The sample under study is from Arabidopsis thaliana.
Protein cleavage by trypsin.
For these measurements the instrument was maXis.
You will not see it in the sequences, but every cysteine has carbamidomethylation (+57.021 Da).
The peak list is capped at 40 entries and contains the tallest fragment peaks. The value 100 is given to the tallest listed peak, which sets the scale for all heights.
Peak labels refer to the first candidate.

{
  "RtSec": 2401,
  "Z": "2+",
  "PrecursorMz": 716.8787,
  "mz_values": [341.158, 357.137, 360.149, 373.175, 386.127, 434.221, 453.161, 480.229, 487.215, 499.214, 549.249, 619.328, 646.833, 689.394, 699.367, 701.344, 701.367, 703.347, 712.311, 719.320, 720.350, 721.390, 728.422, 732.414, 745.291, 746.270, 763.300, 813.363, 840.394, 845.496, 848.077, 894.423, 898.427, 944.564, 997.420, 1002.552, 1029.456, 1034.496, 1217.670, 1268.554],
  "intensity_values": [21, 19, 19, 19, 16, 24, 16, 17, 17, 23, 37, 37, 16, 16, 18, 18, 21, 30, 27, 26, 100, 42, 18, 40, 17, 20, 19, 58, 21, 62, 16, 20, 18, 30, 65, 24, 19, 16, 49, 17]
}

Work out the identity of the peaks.
mz,ion
619.328,y5
732.414,y6
845.496,y7
944.564,y8
1217.670,y11
360.149,b4
701.344,b7

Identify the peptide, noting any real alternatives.
SQGSEVLLEETIK, probability 99%

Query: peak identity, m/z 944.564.
The ion y8 gives the peak at m/z 944.564; it corresponds to the last 8 residues (VLLEETIK), charge 1+.

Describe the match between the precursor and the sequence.
m/z calculated: 716.8801. Resulting error: -2.0 ppm.

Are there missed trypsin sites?
There are none.